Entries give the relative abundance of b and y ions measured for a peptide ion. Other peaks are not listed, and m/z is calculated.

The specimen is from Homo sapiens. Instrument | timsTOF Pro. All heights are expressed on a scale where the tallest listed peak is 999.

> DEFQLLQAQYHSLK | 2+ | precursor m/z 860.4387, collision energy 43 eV
1200.674(144) <y10+>
1087.589(493) <y9+>
974.505(373) <y8+>
874.430(566) <b7+>
846.447(999) <y7+>
775.410(253) <y6+>
746.372(253) <b6+>
647.351(277) <y5+>
520.204(156) <b4+>
484.288(470) <y4+>
392.145(951) <b3+>
347.229(927) <y3+>
245.077(602) <b2+>

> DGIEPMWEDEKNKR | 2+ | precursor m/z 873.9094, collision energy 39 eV
1332.636(244) <y10+>
1104.543(366) <y8+>
918.464(599) <y7+>
829.355(322) <b7+>
789.421(577) <y6+>
674.394(111) <y5+>
545.352(999) <y4+>
512.235(233) <b5+>
415.182(566) <b4+>
286.140(533) <b3+>

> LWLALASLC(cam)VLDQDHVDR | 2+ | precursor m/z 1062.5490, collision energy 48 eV
1096.538(540) <y9+>
884.386(786) <y7+>
868.529(164) <b8+>
769.359(360) <y6+>
668.413(344) <b6+>
641.300(999) <y5+>
597.376(835) <b5+>
526.273(917) <y4+>
484.292(491) <b4+>

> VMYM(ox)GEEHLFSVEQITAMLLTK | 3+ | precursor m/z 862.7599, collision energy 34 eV
1246.708(472) <y11+>
1220.583(338) <b21++>
1178.582(297) <y20++>
1170.060(756) <b20++>
1147.639(162) <y10+>
1113.518(310) <b19++>
1106.464(472) <b9+>
1097.050(945) <y19++>
1056.976(162) <b18++>
1018.597(310) <y9+>
993.380(594) <b8+>
991.455(513) <b17++>
955.937(351) <b16++>
905.413(770) <b15++>
890.538(149) <y8+>
784.842(945) <b13++>
777.454(688) <y7+>
720.320(891) <b12++>
676.406(742) <y6+>
670.786(594) <b11++>
667.373(310) <y12++>
627.270(648) <b10++>
623.857(648) <y11++>
605.369(283) <y5+>
598.236(459) <b5+>
574.323(999) <y10++>
553.736(297) <b9++>
509.802(594) <y9++>
474.329(310) <y4+>
394.180(135) <b3+>
361.245(283) <y3+>
248.160(580) <y2+>
231.116(904) <b2+>

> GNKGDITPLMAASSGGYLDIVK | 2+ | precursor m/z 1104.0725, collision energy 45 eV
1521.798(109) <y15+>
1180.621(109) <y12+>
1169.598(109) <b12+>
1109.584(391) <y11+>
1098.561(423) <b11+>
864.483(109) <y8+>
686.347(261) <b7+>
587.376(293) <y5+>
585.299(999) <b6+>
474.292(836) <y4+>
472.215(402) <b5+>
359.265(141) <y3+>

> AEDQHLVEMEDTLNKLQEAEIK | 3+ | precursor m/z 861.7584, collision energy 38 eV
1398.584(203) <b12+>
1297.536(106) <b11+>
1256.615(416) <y21++>
1219.081(548) <b21++>
1192.094(610) <y20++>
1185.684(513) <y10+>
1162.539(407) <b20++>
1098.018(97) <b19++>
1072.600(575) <y9+>
1070.551(300) <y18++>
1062.499(97) <b18++>
1002.022(371) <y17++>
997.978(601) <b17++>
958.557(407) <y8+>
945.480(504) <y16++>
933.949(752) <b16++>
922.427(203) <b8+>
895.946(398) <y15++>
830.462(239) <y7+>
813.359(310) <b14++>
793.384(787) <b7+>
717.378(424) <y6+>
701.383(628) <y12++>
699.796(858) <b12++>
694.315(424) <b6+>
649.272(999) <b11++>
643.869(513) <y11++>
593.346(778) <y10++>
591.758(354) <b10++>
589.319(424) <y5+>
581.231(407) <b5+>
536.803(389) <y9++>
460.277(292) <y4+>
444.173(292) <b4+>
316.114(504) <b3+>
260.197(380) <y2+>